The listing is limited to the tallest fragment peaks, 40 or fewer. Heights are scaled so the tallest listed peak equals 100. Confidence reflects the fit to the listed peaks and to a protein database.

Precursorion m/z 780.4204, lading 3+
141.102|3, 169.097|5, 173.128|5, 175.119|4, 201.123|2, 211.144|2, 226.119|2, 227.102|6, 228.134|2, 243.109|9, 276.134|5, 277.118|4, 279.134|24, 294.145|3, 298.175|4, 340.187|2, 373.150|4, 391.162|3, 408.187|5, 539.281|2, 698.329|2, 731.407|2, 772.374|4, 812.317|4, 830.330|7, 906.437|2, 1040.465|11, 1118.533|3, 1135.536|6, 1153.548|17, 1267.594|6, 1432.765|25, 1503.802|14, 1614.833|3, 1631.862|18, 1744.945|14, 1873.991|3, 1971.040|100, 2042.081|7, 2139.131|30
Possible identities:
1) SLPAPEIQAPAVAPPRPQTQDR [probable]
Chemical formula: C102H167N31O32; Calculated mass: 2338.2393 Da; Explained intensity: 67%; Cleavages seen: 9 of 21; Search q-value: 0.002; Source protein: Neurosecretory protein VGF (Vgf, Q0VGU4); Location: 127-148; Precursor neutral mass: 2338.239 Da; Cleavage: one end was not made by the enzyme
Fragment matches:
141.102	PA-28 internal
169.097	PA internal
173.128	a2
175.119	y1
201.123	b2
211.144	LP internal
226.119	PQ internal
227.102	PE internal
298.175	b3
340.187	PEI internal
539.281	y9-17(2+)
1432.765	y13
1503.802	y14
1614.833	y15-17
1631.862	y15
1744.945	y16
1873.991	y17
1971.040	y18
2042.081	y19
2139.131	y20

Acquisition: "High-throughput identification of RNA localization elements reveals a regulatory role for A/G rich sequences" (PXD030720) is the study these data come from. Sample: Mus musculus. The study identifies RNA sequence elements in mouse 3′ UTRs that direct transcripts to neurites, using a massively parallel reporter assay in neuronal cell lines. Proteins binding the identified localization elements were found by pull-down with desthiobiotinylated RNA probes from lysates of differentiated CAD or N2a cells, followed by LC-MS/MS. Desthiobiotinylated in vitro transcribed RNA probes on streptavidin beads incubated with differentiated CAD or N2a cell lysate; eluates TCA-precipitated, microwave-assisted trypsin digestion; nanoAcquity UPLC with Q Exactive, HCD; MaxQuant label-free. Recorded for this sample: material: RNA pull-down eluate from differentiated neuronal cell lysate; extract: desthiobiotinylated RNA affinity purification. Proteolytic enzyme: trypsin. Spectra from Q Exactive HF. Fragments with a clear isotope pattern were recalculated as singly charged ions.